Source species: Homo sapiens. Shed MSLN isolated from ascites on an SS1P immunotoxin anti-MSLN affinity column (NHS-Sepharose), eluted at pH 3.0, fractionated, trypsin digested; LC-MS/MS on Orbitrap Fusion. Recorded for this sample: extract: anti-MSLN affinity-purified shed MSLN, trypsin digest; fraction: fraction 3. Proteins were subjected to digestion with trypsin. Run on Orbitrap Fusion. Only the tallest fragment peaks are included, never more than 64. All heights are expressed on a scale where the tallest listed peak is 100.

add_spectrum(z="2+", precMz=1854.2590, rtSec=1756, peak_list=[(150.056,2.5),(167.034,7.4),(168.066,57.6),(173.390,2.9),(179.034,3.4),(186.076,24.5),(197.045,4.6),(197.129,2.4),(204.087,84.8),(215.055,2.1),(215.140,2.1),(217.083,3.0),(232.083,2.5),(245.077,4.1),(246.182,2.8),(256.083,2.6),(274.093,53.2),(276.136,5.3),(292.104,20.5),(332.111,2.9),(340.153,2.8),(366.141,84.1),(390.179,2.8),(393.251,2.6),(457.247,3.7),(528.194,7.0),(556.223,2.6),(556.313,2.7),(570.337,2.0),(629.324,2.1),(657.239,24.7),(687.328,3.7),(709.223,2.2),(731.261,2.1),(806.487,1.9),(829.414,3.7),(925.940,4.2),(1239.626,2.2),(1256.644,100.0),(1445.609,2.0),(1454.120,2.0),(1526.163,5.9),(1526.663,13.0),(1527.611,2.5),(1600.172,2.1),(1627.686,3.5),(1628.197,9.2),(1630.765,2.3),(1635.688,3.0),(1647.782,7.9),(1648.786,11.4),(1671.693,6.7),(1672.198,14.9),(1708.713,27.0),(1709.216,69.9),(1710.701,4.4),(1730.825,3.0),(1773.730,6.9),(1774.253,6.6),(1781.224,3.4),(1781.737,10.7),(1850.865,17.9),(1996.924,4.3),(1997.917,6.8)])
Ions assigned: y2 +VK = 246.182, y3 +F = 393.251, y4 +Y = 556.313, y7 +GSE = 829.414, b6-18 = 687.328, HexNAc-2H2O = 168.066, HexNAc-H2O = 186.076, HexNAc = 204.087, NeuAc-H2O = 274.093, NeuAc = 292.104, HexHexNAc = 366.141, Hex2HexNAc = 528.194, HexHexNAcNeuAc = 657.239, Y1^2+ = 925.940, Y0 = 1647.782, Y1 = 1850.865, Y1+Fuc = 1996.924, int SE = 217.083, int FQ = 276.136, int FQN = 390.179, Y0 13C = 1648.786, Y1+Fuc 13C = 1997.917
Matches:
1) LAFQNMNGSEYFVK with an N-glycan of about 2060 Da, composition not settled	0.90
Measured neutral mass: 3706.503 Da